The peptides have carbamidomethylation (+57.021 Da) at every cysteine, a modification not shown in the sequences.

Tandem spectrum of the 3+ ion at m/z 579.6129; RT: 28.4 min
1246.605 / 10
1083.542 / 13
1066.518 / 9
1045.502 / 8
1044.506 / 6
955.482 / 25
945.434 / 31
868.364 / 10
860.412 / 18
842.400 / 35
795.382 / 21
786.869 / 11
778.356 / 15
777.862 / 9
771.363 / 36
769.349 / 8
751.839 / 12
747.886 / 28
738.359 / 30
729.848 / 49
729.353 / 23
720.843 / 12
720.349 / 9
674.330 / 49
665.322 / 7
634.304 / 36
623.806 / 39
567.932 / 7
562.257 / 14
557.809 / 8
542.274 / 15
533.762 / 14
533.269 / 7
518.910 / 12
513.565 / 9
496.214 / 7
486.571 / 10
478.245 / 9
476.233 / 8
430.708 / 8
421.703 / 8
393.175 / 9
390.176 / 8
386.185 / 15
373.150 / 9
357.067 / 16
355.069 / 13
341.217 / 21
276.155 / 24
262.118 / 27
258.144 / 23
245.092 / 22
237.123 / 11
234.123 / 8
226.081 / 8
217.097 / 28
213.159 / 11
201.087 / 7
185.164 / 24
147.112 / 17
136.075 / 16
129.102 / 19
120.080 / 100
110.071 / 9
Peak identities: 120.080 immonium F | 674.330 y12 2+ | 729.848 y13-NH3 2+ | 623.806 y11 2+ | 634.304 y6 | 771.363 y7 | 842.400 y8 | 738.359 y13 2+ | 262.118 b2 | 955.482 y9 | 276.155 y2 | 729.353 y13-H2O 2+ | 258.144 y2-H2O | 245.092 b2-NH3 | 795.382 y14 2+ | 129.102 y1-H2O | 147.112 y1 | 136.075 immonium Y | 386.185 y7 2+ | 542.274 y10 2+ | 533.762 y10-NH3 2+ | 1083.542 y10 | 1246.605 y11 | 478.245 y9 2+ | 110.071 immonium H | 1066.518 y10-NH3 | 373.150 b3-NH3 | 393.175 int(QTY) | 234.123 a2 | 476.233 y4 | 390.176 b3 | 421.703 y8 2+ | 201.087 int(AE) | 533.269 y10-H2O 2+ | 665.322 y12-H2O 2+
Possible identities:
1) FNQTYQLAHGTAEEK, probability 99%
Modified residues: none
Chemical formula: C76H113N21O26
Theoretical neutral mass: 1735.8166 Da
Organism: Homo sapiens
Observed mass: 1735.817 Da
Residues the ladder does not order: G10-T11, A12-E13

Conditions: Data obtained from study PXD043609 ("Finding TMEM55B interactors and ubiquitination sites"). This one is from Homo sapiens. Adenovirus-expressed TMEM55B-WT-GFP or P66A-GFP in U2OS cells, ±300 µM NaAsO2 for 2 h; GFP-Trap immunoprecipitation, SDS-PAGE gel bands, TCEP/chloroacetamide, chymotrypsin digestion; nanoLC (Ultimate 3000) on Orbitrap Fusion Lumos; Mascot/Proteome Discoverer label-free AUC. How were the spectra acquired? On Orbitrap Fusion Lumos, using HCD.